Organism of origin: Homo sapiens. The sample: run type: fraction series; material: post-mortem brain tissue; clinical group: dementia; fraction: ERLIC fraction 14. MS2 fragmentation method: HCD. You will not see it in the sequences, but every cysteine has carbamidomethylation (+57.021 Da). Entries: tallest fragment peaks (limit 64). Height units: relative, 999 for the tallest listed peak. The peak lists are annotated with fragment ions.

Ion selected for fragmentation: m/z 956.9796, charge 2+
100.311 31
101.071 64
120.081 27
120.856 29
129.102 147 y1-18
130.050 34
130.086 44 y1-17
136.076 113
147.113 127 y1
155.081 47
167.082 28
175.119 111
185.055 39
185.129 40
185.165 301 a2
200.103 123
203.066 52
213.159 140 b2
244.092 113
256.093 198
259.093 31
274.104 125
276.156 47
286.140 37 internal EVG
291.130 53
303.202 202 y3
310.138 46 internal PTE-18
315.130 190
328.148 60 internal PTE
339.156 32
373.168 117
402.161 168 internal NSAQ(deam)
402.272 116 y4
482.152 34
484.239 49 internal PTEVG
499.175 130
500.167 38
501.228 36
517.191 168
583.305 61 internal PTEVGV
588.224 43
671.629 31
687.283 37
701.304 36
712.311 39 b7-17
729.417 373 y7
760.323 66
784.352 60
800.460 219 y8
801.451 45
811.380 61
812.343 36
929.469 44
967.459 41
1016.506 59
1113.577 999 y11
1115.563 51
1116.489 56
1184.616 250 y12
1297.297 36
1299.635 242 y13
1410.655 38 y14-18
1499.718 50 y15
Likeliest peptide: VINSAQ(deam)DAPSEAPTEVGVK
ID confidence: strong
Other contenders: VIN(deam)SAQDAPSEAPTEVGVK - very weak
PTMs: deamidation on Q6; Chemical formula: C81H133N21O32; Precursor mass error: +1.1 ppm; Protein match: Contactin-1 (CNTN1, Q12860); Protein positions: 800-818; Species: Homo sapiens; Measured neutral mass: 1911.945 Da; Residues the ladder does not order: V1-I2, N3-S4, A5-Q6, P9-E11, P13-E15, G17-V18